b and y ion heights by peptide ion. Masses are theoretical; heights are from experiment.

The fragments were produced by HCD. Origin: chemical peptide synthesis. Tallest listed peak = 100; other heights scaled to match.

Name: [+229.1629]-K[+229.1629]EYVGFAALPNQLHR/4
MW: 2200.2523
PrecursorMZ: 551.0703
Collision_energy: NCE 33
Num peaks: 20
175.119 12 y1
294.218 1 b1 2+
312.178 8 y2
358.739 1 b2 2+
382.712 36 y6 2+
425.262 8 y3
439.254 2 y7 2+
440.271 4 b3 2+
489.805 6 b4 2+
518.316 23 b5 2+
553.320 11 y4
591.850 43 b6 2+
627.368 92 b7 2+
662.887 100 b8 2+
667.363 17 y5
719.429 11 b9 2+
764.416 77 y6
877.500 2 y7
948.537 2 y8
1253.729 1 b7

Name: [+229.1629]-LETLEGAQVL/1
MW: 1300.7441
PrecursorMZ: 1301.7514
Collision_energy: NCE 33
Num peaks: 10
132.102 1 y1
343.254 29 b1
472.297 56 b2
573.345 71 b3
686.429 65 b4
815.471 100 b5
872.493 65 b6
943.530 75 b7
1071.588 88 b8
1170.657 37 b9

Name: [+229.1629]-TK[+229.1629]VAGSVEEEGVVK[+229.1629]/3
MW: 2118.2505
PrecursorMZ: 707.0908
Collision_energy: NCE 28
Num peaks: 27
331.218 3 b1
344.742 4 b2 2+
376.276 49 y1
394.276 13 b3 2+
429.794 19 b4 2+
458.305 10 b5 2+
475.344 77 y2
501.821 32 b6 2+
551.355 47 b7 2+
574.413 16 y3
615.877 72 b8 2+
631.434 61 y4
680.398 86 b9 2+
744.919 100 b10 2+
760.477 29 y5
773.430 72 b11 2+
787.544 3 b3
822.964 63 b12 2+
872.498 22 b13 2+
889.519 22 y6
895.027 3 y13 2+
915.603 2 b5
1002.635 4 b6
1018.562 15 y7
1117.630 3 y8
1230.746 3 b8
1261.684 3 y10